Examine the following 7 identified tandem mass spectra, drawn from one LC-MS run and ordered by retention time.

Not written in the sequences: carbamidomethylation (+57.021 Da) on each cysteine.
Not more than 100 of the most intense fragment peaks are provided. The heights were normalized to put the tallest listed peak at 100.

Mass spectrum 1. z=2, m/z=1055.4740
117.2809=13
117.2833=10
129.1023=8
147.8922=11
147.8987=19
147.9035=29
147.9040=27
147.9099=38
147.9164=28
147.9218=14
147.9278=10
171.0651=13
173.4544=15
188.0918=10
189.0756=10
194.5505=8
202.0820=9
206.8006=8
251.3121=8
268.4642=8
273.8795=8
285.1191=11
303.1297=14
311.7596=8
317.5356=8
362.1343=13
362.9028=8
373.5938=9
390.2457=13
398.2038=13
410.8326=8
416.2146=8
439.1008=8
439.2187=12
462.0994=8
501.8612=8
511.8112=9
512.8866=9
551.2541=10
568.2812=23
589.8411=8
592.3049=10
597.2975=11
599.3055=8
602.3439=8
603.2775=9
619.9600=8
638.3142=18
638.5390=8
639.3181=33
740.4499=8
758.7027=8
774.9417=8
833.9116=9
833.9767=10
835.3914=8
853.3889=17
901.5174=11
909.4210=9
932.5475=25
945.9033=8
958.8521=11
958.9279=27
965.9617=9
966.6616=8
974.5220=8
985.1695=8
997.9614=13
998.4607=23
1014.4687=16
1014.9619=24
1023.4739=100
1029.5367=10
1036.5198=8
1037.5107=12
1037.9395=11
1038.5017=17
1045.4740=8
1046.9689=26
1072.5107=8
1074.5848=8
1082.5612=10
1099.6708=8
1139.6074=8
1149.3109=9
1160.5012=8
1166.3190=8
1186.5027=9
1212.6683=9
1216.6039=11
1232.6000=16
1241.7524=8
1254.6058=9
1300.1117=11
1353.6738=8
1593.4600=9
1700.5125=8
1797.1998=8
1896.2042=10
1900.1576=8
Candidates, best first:
1) DTYIESM[+15.9949]KQYNESDSRK: 90%
Calculated mass: 2108.9321 Da
Source protein: Periplasmic protein (SMUL_0841, A0AA86AKW7)
Ion assignments: y1-H2O+ (129.1023), b3-H2O+ (362.1343), y3+ (390.2457), y5+ (592.3049), y7+ (835.3914), y16-CH4SO++ (965.9617), y16++ (997.9614), y8+ (998.4607), precursor-CH4SO++ (1023.4739), precursor-NH3++ (1046.9689), y10+ (1254.6058)

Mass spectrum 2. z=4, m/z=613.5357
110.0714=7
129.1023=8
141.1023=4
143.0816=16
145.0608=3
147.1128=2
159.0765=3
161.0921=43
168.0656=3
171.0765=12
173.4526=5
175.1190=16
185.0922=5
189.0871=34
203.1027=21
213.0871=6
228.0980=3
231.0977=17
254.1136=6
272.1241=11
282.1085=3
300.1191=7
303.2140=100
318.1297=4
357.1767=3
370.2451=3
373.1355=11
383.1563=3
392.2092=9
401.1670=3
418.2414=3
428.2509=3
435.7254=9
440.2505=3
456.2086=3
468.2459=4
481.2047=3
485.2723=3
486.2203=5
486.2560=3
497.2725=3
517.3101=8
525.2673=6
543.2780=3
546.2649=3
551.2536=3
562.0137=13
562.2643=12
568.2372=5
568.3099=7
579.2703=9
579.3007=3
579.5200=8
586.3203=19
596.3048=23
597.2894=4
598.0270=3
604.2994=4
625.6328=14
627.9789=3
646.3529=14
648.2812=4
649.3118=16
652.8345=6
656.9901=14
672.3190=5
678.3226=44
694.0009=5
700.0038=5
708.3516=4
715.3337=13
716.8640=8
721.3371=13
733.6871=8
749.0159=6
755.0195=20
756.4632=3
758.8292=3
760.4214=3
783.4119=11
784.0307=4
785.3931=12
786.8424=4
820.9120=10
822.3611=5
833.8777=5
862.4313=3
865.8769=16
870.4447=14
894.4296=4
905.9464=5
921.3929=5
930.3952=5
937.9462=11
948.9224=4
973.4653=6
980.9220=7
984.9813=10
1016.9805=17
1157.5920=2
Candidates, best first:
1) TSTESASM[+15.9949]AHQFSSISHEVDKR: 99%
Calculated mass: 2450.1132 Da
Source protein: Methyl-accepting chemotaxis protein (SMUL_1608, A0AA86ANW8)
Ion assignments: imm. H (110.0714), int SA (159.0765), a2+ (161.0921), b2-H2O+ (171.0765), y1+ (175.1190), b2+ (189.0871), int TE-CO (203.1027), int TE-H2O (213.0871), int TE (231.0977), b3-H2O+ (272.1241), int STE-H2O (300.1191), y2+ (303.2140), int STE (318.1297), y6++ (392.2092), b4-H2O+ (401.1670), y3+ (418.2414), y7++ (435.7254), int HEVD (481.2047), y4+ (517.3101), y10++ (579.3007), y16+++ (625.6328), y5+ (646.3529), y17+++ (649.3118), y11++ (652.8345), y18+++ (678.3226), y12-NH3++ (708.3516), y12++ (716.8640), y19+++ (721.3371), y20+++ (755.0195), y6+ (783.4119), y21+++ (784.0307), y13++ (785.3931), y14++ (820.9120), y15-CH4SO++ (862.4313), y7+ (870.4447), y15++ (894.4296), y16-CH4SO++ (905.9464), y16++ (937.9462), y17++ (973.4653), y18-CH4SO++ (984.9813), y18++ (1016.9805), y10+ (1157.5920)

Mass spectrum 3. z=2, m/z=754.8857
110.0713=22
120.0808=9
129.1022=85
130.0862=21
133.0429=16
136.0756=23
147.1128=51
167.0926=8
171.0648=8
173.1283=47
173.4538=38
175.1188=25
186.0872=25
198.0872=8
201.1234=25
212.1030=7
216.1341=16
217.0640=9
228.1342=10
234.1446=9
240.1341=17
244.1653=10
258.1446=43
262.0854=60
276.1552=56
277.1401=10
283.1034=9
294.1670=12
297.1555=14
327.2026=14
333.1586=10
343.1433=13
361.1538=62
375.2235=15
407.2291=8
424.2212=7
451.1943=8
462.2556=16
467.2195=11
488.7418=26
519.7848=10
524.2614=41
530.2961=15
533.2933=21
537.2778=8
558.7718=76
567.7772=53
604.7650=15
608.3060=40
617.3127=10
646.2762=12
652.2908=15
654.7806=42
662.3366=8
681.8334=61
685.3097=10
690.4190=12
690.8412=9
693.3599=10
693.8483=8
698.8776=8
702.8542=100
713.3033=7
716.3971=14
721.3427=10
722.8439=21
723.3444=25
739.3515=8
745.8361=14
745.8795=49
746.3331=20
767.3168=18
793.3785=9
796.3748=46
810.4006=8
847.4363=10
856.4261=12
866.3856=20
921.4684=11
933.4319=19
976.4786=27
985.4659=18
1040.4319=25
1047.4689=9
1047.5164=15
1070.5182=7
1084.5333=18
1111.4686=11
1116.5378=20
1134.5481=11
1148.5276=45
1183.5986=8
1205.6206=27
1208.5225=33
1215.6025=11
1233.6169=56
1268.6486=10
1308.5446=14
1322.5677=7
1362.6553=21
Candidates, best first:
1) HRVHSVMEASVEK: 99%
Calculated mass: 1507.7565 Da
Source protein: Pyruvate-ferredoxin/flavodoxin oxidoreductase (por, A0AA86AQI5)
Ion assignments: imm. H (110.0713), y1-H2O+ (129.1022), y1-NH3+ (130.0862), y1+ (147.1128), y2-H2O+ (258.1446), y2+ (276.1552), b2-NH3+ (277.1401), b2+ (294.1670), y3+ (375.2235), b7++ (424.2212), y4+ (462.2556), b8++ (488.7418), b9++ (524.2614), b4+ (530.2961), y5+ (533.2933), y10++ (558.7718), b10++ (567.7772), y11++ (608.3060), b11++ (617.3127), y6+ (662.3366), b12++ (681.8334), b6+ (716.3971), precursor-H2O++ (745.8795), y7+ (793.3785), b7+ (847.4363), b8+ (976.4786), b9+ (1047.5164), y10+ (1116.5378), b10+ (1134.5481), a11+ (1205.6206), y11+ (1215.6025), b11+ (1233.6169), b12+ (1362.6553)
Likely also present: M[+15.9949]NVYEYAM[+15.9949]KAEK [z=2] - b2+ (262.0854), b3+ (361.1538), y6+ (693.3599), y7+ (856.4261), y8+ (985.4659), y9+ (1148.5276)

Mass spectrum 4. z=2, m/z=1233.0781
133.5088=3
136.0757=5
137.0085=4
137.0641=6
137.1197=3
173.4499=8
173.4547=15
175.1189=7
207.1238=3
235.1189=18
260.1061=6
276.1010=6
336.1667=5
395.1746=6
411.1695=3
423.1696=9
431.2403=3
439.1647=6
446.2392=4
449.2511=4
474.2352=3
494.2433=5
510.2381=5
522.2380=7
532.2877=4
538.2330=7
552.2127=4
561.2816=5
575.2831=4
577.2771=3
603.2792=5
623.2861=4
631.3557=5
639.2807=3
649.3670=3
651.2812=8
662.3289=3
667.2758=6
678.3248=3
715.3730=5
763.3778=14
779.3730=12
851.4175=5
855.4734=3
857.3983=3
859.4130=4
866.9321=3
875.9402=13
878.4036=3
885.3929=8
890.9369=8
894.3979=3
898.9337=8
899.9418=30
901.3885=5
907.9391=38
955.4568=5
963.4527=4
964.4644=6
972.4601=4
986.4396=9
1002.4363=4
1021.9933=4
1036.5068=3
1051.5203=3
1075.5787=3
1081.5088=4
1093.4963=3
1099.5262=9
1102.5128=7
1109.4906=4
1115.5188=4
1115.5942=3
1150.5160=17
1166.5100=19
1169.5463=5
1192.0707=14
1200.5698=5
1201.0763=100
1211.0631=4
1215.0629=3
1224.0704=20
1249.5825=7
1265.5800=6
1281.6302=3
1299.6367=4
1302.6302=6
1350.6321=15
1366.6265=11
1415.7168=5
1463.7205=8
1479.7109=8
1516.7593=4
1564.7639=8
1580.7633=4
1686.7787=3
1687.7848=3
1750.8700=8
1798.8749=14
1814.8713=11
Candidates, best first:
1) AGMYVEPHTLTVGSQDTTGPM[+15.9949]TR: 99%
Calculated mass: 2464.1363 Da
Source protein: Aconitate hydratase B (acnB, A0AA86AM91)
Ion assignments: imm. Y (136.0757), y1+ (175.1189), b3+ (260.1061), int PHT (336.1667), a4+ (395.1746), b4+ (423.1696), int PHTL (449.2511), a5+ (494.2433), b5+ (522.2380), y5+ (577.2771), a6+ (623.2861), int PHTLTV (649.3670), b6+ (651.2812), y6+ (678.3248), y7-CH4SO+ (715.3730), y7+ (779.3730), a8+ (857.3983), y16++ (859.4130), y17-CH4SO++ (875.9402), b8+ (885.3929), y8+ (894.3979), y17-H2O++ (898.9337), y17++ (907.9391), y18-H2O++ (963.4527), y18++ (972.4601), b9+ (986.4396), b10-H2O+ (1081.5088), b10+ (1099.5262), y11-CH4SO+ (1102.5128), y10+ (1109.4906), y11+ (1166.5100), b11+ (1200.5698), precursor-CH4SO++ (1201.0763), precursor-H2O++ (1224.0704), y12+ (1265.5800), b12-H2O+ (1281.6302), b12+ (1299.6367), y13-CH4SO+ (1302.6302), y13+ (1366.6265), y14-CH4SO+ (1415.7168), y14+ (1479.7109), y15-CH4SO+ (1516.7593), y15+ (1580.7633), b16+ (1686.7787), b16+ isotope (1687.7848), y17-CH4SO+ (1750.8700), y17+ (1814.8713)

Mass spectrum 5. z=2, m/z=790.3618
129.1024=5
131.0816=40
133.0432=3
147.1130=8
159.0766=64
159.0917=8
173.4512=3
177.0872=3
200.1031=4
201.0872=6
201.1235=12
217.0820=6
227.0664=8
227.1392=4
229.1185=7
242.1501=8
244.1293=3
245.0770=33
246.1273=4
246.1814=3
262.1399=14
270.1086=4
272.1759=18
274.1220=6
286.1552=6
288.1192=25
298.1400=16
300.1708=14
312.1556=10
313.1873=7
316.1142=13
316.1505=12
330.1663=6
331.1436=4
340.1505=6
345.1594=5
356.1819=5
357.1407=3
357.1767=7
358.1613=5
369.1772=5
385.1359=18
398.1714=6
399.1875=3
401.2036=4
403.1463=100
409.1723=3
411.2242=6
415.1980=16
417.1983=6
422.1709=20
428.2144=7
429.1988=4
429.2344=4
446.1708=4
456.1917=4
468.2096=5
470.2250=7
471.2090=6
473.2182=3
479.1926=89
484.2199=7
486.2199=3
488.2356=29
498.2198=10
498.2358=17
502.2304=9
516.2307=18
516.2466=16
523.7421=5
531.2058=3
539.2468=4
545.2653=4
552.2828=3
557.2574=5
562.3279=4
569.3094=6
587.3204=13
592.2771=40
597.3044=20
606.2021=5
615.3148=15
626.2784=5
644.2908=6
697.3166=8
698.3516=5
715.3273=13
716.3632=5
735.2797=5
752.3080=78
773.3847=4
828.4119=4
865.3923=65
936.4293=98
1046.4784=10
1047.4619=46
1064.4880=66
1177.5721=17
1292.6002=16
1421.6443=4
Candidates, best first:
1) SAEDIQALCIGCDK: 99%
Calculated mass: 1578.7018 Da
Source protein: Oxidoreductase, YkgE/YkgF-like (SMUL_1318, A0AA86ALB8)
Ion assignments: y1-H2O+ (129.1024), a2+ (131.0816), imm. C(cam) (133.0432), y1+ (147.1130), b2+ (159.0766), int QA (200.1031), int AE (201.0872), int DI-CO (201.1235), int ED-CO (217.0820), int ED-H2O (227.0664), int DI (229.1185), int IQ (242.1501), y2-H2O+ (244.1293), int ED (245.0770), int LC-CO (246.1273), y2+ (262.1399), b3-H2O+ (270.1086), int LC (274.1220), b3+ (288.1192), int IQA (313.1873), int AED (316.1142), int CIG (331.1436), int EDI-H2O (340.1505), int ALC (345.1594), int DIQ (357.1767), int EDI (358.1613), b4-H2O+ (385.1359), b4+ (403.1463), y3+ (422.1709), int DIQA (428.2144), int AEDI (429.1988), int IGCD (446.1708), int QALC (473.2182), y4+ (479.1926), int EDIQ (486.2199), a5+ (488.2356), b5-H2O+ (498.2198), b5+ (516.2307), y9-H2O++ (523.7421), y5+ (592.2771), b6-H2O+ (626.2784), b6+ (644.2908), b7-H2O+ (697.3166), b7+ (715.3273), y6-NH3+ (735.2797), y6+ (752.3080), b8+ (828.4119), y7+ (865.3923), y8+ (936.4293), y9-H2O+ (1046.4784), y9-NH3+ (1047.4619), y9+ (1064.4880), y10+ (1177.5721), y11+ (1292.6002), y12+ (1421.6443)

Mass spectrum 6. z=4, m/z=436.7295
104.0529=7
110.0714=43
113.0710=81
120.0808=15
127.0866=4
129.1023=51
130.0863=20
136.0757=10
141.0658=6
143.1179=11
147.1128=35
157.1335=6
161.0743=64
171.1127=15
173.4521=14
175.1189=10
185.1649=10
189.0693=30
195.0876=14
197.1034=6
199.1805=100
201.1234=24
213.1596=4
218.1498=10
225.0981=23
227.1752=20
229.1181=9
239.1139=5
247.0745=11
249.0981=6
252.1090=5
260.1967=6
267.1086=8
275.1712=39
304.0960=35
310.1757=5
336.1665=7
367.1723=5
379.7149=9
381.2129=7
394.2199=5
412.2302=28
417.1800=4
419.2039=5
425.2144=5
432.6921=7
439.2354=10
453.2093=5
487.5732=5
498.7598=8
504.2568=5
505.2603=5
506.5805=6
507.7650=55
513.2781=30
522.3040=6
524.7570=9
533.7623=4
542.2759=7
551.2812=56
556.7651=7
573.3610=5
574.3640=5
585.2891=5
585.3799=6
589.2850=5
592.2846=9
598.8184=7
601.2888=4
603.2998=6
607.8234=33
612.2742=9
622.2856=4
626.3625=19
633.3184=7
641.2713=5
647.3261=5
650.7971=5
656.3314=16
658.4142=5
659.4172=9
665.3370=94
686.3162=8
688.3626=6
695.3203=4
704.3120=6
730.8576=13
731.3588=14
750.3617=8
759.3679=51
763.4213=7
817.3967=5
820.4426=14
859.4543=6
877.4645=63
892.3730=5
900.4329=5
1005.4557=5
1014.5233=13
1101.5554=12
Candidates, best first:
1) ILGMDLSHGGHLTHGAK: 99%
Calculated mass: 1742.8886 Da
Ion assignments: imm. M (104.0529), imm. H (110.0714), y1-H2O+ (129.1023), y1-NH3+ (130.0863), int LG-CO (143.1179), y1+ (147.1128), int GM-CO (161.0743), int LG (171.1127), int GM (189.0693), int HG (195.0876), int SH-CO (197.1034), a2+ (199.1805), y2-NH3+ (201.1234), y2+ (218.1498), int SH (225.0981), b2+ (227.1752), int DL (229.1181), int TH (239.1139), int MD (247.0745), int HGG (252.1090), y3+ (275.1712), int GMD (304.0960), int THGA (367.1723), y4-H2O+ (394.2199), y4+ (412.2302), int LGMD (417.1800), b8-H2O++ (425.2144), y9++ (439.2354), int DLSH (453.2093), y14+++ (487.5732), y10-H2O++ (498.7598), y15+++ (506.5805), y10++ (507.7650), y5+ (513.2781), y11-H2O++ (542.2759), y11++ (551.2812), y12-H2O++ (598.8184), y12++ (607.8234), y6+ (626.3625), y13-H2O++ (656.3314), y13++ (665.3370), y14++ (730.8576), y14++ isotope (731.3588), y15-H2O++ (750.3617), y15++ (759.3679), y7+ (763.4213), y8+ (820.4426), y9-H2O+ (859.4543), y9+ (877.4645), y10+ (1014.5233), y11+ (1101.5554)

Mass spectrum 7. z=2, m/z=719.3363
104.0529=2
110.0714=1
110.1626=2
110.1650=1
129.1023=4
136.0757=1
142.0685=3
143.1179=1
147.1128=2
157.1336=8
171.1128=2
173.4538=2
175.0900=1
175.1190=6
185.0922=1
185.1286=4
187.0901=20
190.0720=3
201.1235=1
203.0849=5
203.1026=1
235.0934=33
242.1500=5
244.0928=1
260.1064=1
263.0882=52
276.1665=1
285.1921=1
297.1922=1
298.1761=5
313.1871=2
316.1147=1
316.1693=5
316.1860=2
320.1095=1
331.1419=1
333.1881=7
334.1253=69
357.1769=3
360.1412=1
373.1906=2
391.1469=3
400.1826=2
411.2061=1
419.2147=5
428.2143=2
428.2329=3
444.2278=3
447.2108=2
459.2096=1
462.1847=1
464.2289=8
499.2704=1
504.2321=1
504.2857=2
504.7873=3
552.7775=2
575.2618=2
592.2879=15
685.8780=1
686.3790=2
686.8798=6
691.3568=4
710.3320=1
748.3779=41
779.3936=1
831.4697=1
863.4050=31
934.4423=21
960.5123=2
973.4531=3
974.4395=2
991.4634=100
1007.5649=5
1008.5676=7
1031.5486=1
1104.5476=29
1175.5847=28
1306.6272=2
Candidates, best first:
1) MMALGADGVQMGTR: 99%
Calculated mass: 1436.6574 Da
Source protein: Dioxygenase (SMUL_0854, A0AA86AKA9)
Ion assignments: imm. M (104.0529), int LG-CO (143.1179), int AL-CO (157.1336), int LG (171.1128), int MA-CO (175.0900), y1+ (175.1190), int AL (185.1286), int MA (203.0849), a2+ (235.0934), int ALG (242.1500), int GAD (244.0928), int QM (260.1064), b2+ (263.0882), y2+ (276.1665), int ALGA (313.1871), b3-H2O+ (316.1147), int MAL (316.1693), y3+ (333.1881), b3+ (334.1253), int LGAD (357.1769), int MALG (373.1906), int DGVQ (400.1826), a4+ (419.2147), b4+ (447.2108), y9-NH3++ (459.2096), y4+ (464.2289), b5+ (504.2321), y11++ (552.7775), y5+ (592.2879), y6+ (691.3568), precursor-H2O++ (710.3320), y7+ (748.3779), y8+ (863.4050), y9+ (934.4423), y10-H2O+ (973.4531), b10+ (974.4395), y10+ (991.4634), y11+ (1104.5476), y12+ (1175.5847), y13+ (1306.6272)

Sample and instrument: The study's record names Sulfurospirillum multivorans and Sulfurospirillum cavolei NBRC 109482. Sample details: material: cells; extract: crude extract, short SDS gel cleanup. Proteolysis: trypsin. MS/MS on Orbitrap Fusion, fragmentation by HCD.